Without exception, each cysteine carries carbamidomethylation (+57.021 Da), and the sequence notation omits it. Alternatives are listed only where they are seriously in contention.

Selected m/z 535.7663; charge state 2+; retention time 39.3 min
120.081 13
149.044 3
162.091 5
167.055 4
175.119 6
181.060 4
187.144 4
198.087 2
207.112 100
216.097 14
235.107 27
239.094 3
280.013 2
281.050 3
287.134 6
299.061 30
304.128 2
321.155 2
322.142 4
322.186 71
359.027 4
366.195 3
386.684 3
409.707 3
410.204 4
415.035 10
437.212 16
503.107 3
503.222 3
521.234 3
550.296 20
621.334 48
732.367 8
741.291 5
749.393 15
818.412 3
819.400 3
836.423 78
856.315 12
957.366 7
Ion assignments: 175.119 y1; 322.186 y2; 437.212 y3; 550.296 y4; 621.334 y5; 749.393 y6; 836.423 y7; 235.107 b2; 322.142 b3; 521.234 b5; 732.367 y6-NH3; 366.195 y6-H2O^2; 818.412 y7-H2O; 819.400 y7-NH3; 409.707 y7-H2O^2; 410.204 y7-NH3^2; 304.128 b3-H2O; 503.222 b5-H2O; 207.112 a2; 198.087 SQ-H2O internal; 216.097 SQ internal; 287.134 SQA internal; 120.081 imm(F)
Best hit: SFSQAIDFR (secure)
Molecular formula: C48H71N13O15
Precursor mass error: -1.1 ppm
Intensity explained: 81%
Backbone bonds with an ion: 7 of 8
Protein match: Zinc finger protein 227 (ZNF227, Q86WZ6)
Protein positions: 612-620

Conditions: The sample originates from Homo sapiens. Peptides were generated by digestion with trypsin. Frag. method: HCD.